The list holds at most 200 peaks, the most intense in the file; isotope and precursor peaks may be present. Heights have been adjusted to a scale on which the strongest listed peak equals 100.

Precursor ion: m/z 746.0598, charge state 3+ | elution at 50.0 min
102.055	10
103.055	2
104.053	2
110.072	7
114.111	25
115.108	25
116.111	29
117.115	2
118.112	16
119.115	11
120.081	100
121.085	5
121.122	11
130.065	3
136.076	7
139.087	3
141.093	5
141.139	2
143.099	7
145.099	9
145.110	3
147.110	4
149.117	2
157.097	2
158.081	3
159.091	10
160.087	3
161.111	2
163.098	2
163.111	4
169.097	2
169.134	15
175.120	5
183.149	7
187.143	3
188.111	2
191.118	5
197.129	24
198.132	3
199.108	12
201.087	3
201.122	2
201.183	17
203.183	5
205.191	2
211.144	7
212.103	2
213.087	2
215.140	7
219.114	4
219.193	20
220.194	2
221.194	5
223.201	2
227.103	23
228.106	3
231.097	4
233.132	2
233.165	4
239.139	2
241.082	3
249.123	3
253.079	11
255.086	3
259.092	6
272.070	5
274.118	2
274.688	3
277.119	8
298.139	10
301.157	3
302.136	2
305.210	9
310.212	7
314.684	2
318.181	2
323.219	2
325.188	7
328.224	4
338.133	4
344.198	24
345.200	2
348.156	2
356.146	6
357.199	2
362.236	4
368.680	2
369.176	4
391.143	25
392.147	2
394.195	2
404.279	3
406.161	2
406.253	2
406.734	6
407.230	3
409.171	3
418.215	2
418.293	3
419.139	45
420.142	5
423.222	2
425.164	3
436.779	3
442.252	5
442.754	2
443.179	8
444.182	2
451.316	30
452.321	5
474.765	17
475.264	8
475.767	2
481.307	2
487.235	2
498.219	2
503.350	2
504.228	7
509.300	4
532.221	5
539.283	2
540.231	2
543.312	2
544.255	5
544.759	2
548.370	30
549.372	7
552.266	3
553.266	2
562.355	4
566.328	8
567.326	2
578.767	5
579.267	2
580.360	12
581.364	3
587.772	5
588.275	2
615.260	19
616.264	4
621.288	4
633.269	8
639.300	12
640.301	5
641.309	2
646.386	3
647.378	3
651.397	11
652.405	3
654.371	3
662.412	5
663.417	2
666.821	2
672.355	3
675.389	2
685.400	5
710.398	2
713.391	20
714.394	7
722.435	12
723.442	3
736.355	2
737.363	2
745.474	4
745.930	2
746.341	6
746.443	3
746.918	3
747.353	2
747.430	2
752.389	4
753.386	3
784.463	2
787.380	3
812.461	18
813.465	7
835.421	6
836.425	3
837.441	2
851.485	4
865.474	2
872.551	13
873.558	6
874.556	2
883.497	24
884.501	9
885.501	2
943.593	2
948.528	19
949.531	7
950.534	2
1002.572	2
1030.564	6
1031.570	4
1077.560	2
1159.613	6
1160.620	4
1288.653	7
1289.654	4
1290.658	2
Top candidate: [+304.2054]-GFGFVAFEEPEAAEK[+304.2054] 99%
Precursor mass error: -4.4 ppm | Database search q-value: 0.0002 | Neutral mass: 2235.158 Da
Fragment ions:
  102.055 immonium E
  114.111 tag reporter
  115.108 tag reporter
  116.111 tag reporter
  117.115 tag reporter
  118.112 tag reporter
  119.115 tag reporter
  121.122 tag reporter
  298.139 internal PEA
  305.210 tag ion
  318.181 internal FVA
  338.133 internal EEP-18
  348.156 internal AFE
  356.146 internal EEP
  362.236 b1
  369.176 internal PEAA
  406.161 internal FEE
  451.316 y1
  452.321 y1+i
  474.765 y6^2
  475.264 y6^2+i
  475.767 y6^2+2i
  481.307 a2
  498.219 internal PEAAE
  509.300 b2
  539.283 y7^2
  562.355 y2-18
  566.328 b3
  567.326 b3+i
  580.360 y2
  581.364 y2+i
  651.397 y3
  652.405 y3+i
  685.400 a4
  713.391 b4
  714.394 b4+i
  722.435 y4
  723.442 y4+i
  784.463 a5
  812.461 b5
  813.465 b5+i
  851.485 y5
  865.474 b6-18
  883.497 b6
  884.501 b6+i
  885.501 b6+2i
  948.528 y6
  949.531 y6+i
  950.534 y6+2i
  1002.572 a7
  1030.564 b7
  1031.570 b7+i
  1077.560 y7
  1159.613 b8
  1160.620 b8+i
  1288.653 b9
  1289.654 b9+i
  1290.658 b9+2i

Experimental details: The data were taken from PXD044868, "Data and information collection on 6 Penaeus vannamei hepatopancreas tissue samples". Source species: Penaeus vannamei. Conditions of this sample: material: hepatopancreas; treatment: white spot syndrome virus infection; time: 12 h post infection. Proteins were digested with trypsin. Spectra from Q Exactive HF.